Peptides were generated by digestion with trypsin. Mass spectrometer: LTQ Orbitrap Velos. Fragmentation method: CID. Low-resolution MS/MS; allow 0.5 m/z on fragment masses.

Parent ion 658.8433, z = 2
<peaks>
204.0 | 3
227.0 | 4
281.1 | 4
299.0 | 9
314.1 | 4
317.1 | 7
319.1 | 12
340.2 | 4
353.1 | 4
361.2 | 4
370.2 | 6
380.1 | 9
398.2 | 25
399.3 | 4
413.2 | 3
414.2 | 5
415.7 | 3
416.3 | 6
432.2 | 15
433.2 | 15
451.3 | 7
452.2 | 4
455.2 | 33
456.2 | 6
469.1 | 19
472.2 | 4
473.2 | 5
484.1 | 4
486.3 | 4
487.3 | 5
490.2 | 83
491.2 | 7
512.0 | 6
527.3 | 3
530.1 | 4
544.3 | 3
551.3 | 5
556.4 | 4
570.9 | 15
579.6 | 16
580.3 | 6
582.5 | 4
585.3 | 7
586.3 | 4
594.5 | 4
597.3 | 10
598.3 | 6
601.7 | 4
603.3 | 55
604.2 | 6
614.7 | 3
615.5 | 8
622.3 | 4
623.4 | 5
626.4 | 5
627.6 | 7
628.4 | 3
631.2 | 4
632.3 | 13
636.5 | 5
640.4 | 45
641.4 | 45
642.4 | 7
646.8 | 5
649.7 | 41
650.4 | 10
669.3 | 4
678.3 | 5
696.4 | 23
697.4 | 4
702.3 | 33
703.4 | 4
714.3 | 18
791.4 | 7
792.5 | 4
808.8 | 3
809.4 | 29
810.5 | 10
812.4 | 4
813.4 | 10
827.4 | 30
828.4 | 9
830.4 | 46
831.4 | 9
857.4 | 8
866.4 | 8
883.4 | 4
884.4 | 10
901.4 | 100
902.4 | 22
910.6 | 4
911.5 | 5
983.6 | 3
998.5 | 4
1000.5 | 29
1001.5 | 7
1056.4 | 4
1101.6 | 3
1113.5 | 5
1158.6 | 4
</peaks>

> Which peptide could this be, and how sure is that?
{"SAGTVAQVLGNDGK": "very strong, 99%"}

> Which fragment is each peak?
ion	m/z
y9	901.4
y5	490.2
y6	603.3
y8	830.4
prec-H2O^2+	649.7
y7	702.3
b9	827.4
b9-H2O	809.4
y10	1000.5
b5-H2O	398.2
b8-H2O	696.4
y9 isotope	902.4
b6-H2O	469.1
b8	714.3
y12-H2O^2+	570.9
y4	433.2
y3	319.1
b7-H2O	597.3
y8-NH3	813.4
b10	884.4
b9-H2O isotope	810.5
b4-H2O	299.0
y8 isotope	831.4
b9 isotope	828.4
b10-H2O	866.4
b4	317.1
y5 isotope	491.2
y6-H2O	585.3
y10 isotope	1001.5
y6 isotope	604.2
b12	1113.5
y5-NH3	473.2
b6	487.3
y7 isotope	703.4
b5-H2O isotope	399.3
y5-H2O	472.2
y9-H2O	883.4
b11	998.5
y12	1158.6
y8-H2O	812.4
y2	204.0
y11	1101.6